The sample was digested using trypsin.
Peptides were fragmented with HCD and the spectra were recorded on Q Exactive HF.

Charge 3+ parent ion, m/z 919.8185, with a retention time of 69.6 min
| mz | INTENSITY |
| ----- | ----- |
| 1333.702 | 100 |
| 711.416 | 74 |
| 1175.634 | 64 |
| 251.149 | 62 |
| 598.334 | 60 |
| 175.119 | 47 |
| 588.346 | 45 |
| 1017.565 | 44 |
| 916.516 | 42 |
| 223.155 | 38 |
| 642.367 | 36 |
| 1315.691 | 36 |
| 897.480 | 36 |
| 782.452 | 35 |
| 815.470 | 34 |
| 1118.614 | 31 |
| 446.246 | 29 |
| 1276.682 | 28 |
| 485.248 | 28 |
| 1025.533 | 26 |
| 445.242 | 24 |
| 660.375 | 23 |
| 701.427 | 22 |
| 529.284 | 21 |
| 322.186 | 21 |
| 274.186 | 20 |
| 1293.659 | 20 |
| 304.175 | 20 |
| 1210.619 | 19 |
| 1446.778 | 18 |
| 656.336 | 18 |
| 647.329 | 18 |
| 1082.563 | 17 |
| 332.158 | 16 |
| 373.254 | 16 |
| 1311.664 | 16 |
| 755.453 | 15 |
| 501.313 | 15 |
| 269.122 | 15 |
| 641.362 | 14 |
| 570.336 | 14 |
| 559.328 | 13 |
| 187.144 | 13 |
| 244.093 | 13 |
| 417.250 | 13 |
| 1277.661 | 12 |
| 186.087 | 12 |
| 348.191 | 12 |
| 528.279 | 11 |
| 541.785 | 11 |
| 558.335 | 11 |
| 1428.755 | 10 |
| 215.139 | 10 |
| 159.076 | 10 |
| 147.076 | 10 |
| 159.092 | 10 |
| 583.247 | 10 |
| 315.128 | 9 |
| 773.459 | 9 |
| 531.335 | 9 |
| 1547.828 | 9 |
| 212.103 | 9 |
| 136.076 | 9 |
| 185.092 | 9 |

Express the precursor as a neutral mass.
2756.434 Da, which is the difference m/z − 1.00728 multiplied by 3.

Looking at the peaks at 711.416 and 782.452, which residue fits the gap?
The observed gap, 71.036, agrees with the residue mass of alanine (A), 71.037.

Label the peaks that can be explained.
immonium Y (136.076), int(GT) (159.076), y1 (175.119), int(QG) (186.087), int(TL-CO) (187.144), int(TL) (215.139), a2 (223.155), int(DQ) (244.093), b2 (251.149), y2 (274.186), b3-H2O (304.175), int(ADQ) (315.128), b3 (322.186), int(LAY) (348.191), y3 (373.254), b4 (485.248), y4 (501.313), b10 2+ (541.785), y5-H2O (570.336), y5 (588.346), b5 (598.334), b12-H2O 2+ (647.329), b12 2+ (656.336), y6 (701.427), b6 (711.416), b7 (782.452), y7 (815.470), b8 (897.480), y8 (916.516), y9 (1017.565), b9 (1025.533), b10 (1082.563), y10 (1118.614), y11 (1175.634), b11 (1210.619), y12 (1276.682), b12-H2O (1293.659), b12 (1311.664), y13-H2O (1315.691), y13 (1333.702), y14 (1446.778), y15 (1547.828)

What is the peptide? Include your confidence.
HLAYLIADQGQTLGTGTTTNLSQVVR (very high)

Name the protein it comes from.
Small G protein signaling modulator 3 (Sgsm3, Q8VCZ6), residues 373 to 398.